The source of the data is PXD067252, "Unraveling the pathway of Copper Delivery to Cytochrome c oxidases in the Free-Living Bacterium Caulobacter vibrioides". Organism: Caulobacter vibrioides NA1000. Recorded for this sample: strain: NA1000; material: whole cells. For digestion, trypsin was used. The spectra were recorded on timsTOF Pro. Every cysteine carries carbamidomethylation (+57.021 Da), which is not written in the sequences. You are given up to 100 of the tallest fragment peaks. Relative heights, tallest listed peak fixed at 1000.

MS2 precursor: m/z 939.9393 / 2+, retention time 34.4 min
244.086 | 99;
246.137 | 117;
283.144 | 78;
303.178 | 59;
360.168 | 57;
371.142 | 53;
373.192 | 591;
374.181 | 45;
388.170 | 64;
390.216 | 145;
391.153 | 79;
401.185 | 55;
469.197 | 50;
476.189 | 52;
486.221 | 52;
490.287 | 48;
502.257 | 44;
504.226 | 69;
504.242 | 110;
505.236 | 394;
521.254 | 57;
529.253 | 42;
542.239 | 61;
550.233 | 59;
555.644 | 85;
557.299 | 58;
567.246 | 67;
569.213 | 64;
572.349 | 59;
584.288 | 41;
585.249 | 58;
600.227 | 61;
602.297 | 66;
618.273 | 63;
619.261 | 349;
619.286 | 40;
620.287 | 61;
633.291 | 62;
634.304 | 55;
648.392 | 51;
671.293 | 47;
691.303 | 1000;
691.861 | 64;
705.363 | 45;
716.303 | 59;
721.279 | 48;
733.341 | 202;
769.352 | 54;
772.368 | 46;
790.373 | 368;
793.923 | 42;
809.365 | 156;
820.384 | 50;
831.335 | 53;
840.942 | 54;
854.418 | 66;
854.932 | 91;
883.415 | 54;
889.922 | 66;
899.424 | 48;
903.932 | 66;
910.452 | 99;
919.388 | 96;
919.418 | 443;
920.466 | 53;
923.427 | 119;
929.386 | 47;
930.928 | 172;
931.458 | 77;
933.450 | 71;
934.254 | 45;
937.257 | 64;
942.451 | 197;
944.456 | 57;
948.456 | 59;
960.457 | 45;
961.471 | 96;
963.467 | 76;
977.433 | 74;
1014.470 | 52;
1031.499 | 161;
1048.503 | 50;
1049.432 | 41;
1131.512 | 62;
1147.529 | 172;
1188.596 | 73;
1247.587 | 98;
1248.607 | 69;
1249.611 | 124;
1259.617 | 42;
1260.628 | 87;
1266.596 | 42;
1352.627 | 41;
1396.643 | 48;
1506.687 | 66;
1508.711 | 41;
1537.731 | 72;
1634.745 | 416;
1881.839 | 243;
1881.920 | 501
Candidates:
  MIQMQTNLEVADN(deam)SGAR	0.99
Modified residues: deamidation on N13
Theoretical neutral mass: 1877.8611 Da
Mass error: +1.5 ppm
Bonds covered: 12 of 16
Protein match: Large ribosomal subunit protein uL14 (rplN, B8H4E4)
Organism: Caulobacter vibrioides
Assignments: 303.18 -> y3, 390.22 -> y4, 505.24 -> y5, 691.30 -> y7, 790.37 -> y8, 919.42 -> y9, 1247.59 -> y12, 1506.69 -> y14, 1634.75 -> y15, 373.19 -> b3, 504.23 -> b4, 733.34 -> b6, 960.46 -> b8, 1188.60 -> b10, 1259.62 -> b11, 772.37 -> y8-H2O, 809.37 -> y15-NH3²⁺, 486.22 -> b4-H2O, 716.30 -> b6-NH3, 942.45 -> b8-H2O, 930.93 -> p-H2O²⁺